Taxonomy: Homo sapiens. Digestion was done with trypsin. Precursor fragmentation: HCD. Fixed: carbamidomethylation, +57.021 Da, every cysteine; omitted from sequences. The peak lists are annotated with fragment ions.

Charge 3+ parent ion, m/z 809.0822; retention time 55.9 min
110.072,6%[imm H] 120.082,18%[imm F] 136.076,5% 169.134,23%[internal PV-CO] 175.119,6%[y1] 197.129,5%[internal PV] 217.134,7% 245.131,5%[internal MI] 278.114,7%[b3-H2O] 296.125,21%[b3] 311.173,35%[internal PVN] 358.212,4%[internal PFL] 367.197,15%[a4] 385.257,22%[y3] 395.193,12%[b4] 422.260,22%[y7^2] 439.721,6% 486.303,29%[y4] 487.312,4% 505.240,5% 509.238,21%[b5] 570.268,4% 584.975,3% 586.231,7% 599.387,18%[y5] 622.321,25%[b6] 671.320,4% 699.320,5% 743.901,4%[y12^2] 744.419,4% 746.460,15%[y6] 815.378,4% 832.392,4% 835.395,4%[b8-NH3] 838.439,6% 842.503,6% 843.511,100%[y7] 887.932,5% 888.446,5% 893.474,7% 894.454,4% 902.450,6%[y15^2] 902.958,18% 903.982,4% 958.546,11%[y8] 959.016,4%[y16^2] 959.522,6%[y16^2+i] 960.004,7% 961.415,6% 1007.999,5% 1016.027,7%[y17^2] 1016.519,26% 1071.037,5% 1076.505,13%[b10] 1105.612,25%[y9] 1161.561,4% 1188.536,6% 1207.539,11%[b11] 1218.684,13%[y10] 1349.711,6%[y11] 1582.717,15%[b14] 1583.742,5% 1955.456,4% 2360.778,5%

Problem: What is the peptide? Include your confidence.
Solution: (pyro)-QSPVNIETSHMIFDPFLTPLR, 99%

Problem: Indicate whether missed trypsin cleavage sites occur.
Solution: None.

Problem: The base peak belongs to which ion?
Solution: That peak, m/z 843.511, is y7: the last 7 residues (PFLTPLR), charge 1+.